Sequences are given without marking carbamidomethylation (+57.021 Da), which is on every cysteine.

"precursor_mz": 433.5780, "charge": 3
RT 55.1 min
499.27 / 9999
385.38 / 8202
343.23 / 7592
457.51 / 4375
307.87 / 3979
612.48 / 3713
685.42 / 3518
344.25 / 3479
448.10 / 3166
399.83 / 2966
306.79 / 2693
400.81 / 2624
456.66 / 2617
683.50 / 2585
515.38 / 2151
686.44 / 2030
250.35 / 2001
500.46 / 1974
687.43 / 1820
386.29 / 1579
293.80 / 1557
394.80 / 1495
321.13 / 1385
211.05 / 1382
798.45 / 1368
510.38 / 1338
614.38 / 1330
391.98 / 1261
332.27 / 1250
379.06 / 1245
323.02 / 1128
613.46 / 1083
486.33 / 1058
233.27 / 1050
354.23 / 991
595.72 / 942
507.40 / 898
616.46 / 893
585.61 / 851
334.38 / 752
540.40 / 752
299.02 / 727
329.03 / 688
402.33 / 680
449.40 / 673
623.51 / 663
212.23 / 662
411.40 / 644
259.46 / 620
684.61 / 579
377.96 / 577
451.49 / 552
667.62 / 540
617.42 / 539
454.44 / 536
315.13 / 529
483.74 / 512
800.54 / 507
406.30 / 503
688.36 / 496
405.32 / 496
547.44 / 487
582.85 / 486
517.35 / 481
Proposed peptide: KGEW[+15.9949]VALNPLR
ID confidence: more likely than not
Precursor neutral mass: 1297.712 Da
Annotated peaks:
499.27 / 9999 "y4"
385.38 / 8202 "y3"
343.23 / 7592 "?"
457.51 / 4375 "?"
307.87 / 3979 "?"
612.48 / 3713 "y5"
685.42 / 3518 "?"
344.25 / 3479 "?"
448.10 / 3166 "?"
399.83 / 2966 "?"
306.79 / 2693 "y5^2"
400.81 / 2624 "?"
456.66 / 2617 "?"
683.50 / 2585 "y6"
515.38 / 2151 "?"
686.44 / 2030 "?"
250.35 / 2001 "y4^2 or b4-H2O^2"
500.46 / 1974 "y4+i"
687.43 / 1820 "?"
386.29 / 1579 "y3+i"
293.80 / 1557 "?"
394.80 / 1495 "?"
321.13 / 1385 "?"
211.05 / 1382 "?"
798.45 / 1368 "?"
510.38 / 1338 "?"
614.38 / 1330 "?"
391.98 / 1261 "y7^2 or b7-H2O^2"
332.27 / 1250 "?"
379.06 / 1245 "?"
323.02 / 1128 "?"
613.46 / 1083 "y5+i"
486.33 / 1058 "?"
233.27 / 1050 "?"
354.23 / 991 "?"
595.72 / 942 "?"
507.40 / 898 "?"
616.46 / 893 "b5"
585.61 / 851 "?"
334.38 / 752 "?"
540.40 / 752 "?"
299.02 / 727 "?"
329.03 / 688 "?"
402.33 / 680 "?"
449.40 / 673 "?"
623.51 / 663 "?"
212.23 / 662 "?"
411.40 / 644 "?"
259.46 / 620 "?"
684.61 / 579 "y6+i"
377.96 / 577 "?"
451.49 / 552 "?"
667.62 / 540 "?"
617.42 / 539 "?"
454.44 / 536 "?"
315.13 / 529 "b3"
483.74 / 512 "?"
800.54 / 507 "b7"
406.30 / 503 "?"
688.36 / 496 "?"
405.32 / 496 "?"
547.44 / 487 "?"
582.85 / 486 "?"
517.35 / 481 "b4"

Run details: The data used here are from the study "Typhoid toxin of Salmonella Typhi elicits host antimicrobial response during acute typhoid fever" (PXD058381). Organism(s): Homo sapiens. Conditions of this sample: material: blood plasma, immunodepleted of 14 abundant proteins. Proteins were digested with trypsin. Run on LTQ Orbitrap Elite, fragmented with CID. Fragment tolerance: 0.5 m/z.